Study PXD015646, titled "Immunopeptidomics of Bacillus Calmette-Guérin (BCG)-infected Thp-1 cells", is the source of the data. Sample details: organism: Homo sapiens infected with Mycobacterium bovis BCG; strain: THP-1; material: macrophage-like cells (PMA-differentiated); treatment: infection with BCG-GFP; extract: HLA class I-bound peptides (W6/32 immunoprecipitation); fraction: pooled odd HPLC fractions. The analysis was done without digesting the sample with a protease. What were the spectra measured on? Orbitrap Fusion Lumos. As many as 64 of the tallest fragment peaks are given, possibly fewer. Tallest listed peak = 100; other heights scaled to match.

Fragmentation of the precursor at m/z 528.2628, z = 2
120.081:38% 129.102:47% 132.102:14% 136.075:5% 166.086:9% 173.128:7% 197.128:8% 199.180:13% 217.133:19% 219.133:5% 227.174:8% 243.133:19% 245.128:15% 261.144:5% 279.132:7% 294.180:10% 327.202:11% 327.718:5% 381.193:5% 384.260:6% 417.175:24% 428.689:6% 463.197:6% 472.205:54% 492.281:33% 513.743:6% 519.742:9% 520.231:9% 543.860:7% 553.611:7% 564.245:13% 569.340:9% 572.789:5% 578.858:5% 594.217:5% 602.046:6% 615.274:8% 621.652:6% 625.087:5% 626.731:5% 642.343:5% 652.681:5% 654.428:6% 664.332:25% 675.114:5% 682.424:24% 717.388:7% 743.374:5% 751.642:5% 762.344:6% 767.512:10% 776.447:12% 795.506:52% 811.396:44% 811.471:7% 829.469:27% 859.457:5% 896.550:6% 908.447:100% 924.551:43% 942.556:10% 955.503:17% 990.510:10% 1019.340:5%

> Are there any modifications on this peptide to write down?
No.

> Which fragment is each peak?
908.447 is y8; 811.396 is y7; 120.081 is Imm-F; 492.281 is y4; 664.332 is y6; 417.175 is internal PFGD; 217.133 is a2; 245.128 is b2; 564.245 is b5; 327.202 is internal PTK; 294.180 is y2; 166.086 is y1; 615.274 is internal PFGDPT; 762.344 is b7

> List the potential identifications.
FPFGDPTKF [high]

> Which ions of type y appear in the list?
y1, y2, y4, y6, y7 and y8.